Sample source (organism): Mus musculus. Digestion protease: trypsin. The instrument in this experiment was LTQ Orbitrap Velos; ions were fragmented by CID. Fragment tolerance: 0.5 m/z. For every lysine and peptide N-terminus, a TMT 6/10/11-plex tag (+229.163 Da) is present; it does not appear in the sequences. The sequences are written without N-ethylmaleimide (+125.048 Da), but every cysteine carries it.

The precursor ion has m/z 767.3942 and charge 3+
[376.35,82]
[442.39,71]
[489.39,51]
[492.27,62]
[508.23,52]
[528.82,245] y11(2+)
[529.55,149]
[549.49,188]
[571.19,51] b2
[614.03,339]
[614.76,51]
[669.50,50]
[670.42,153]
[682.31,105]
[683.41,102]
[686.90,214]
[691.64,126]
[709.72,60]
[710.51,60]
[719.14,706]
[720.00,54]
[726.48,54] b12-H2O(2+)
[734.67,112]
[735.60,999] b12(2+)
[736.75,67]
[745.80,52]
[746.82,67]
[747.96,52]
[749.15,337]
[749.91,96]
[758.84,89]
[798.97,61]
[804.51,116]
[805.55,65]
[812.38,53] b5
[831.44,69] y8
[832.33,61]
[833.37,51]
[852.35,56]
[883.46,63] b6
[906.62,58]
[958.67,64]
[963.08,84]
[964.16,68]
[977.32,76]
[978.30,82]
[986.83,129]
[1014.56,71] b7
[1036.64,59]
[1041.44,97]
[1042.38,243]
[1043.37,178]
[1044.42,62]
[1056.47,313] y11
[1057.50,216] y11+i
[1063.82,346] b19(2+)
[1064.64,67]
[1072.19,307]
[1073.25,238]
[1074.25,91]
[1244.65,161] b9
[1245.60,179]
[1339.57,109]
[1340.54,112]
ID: CIGAIAMTEPGAGSDLQGVR (prob. 90%)
PTMs: only the fixed ones | Formula: C94[13C]4H163N26[15N]O32S2 | Calculated monoisotopic mass: 2299.1503 Da | Error: +4.5 ppm | Explained intensity: 30% | Cleavages seen: 7 of 19 | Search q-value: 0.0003 | Source protein: Long-chain specific acyl-CoA dehydrogenase, mitochondrial (Acadl, P51174) | Position in protein: 166-185 | Species: Mus musculus | Neutral mass: 2299.161 Da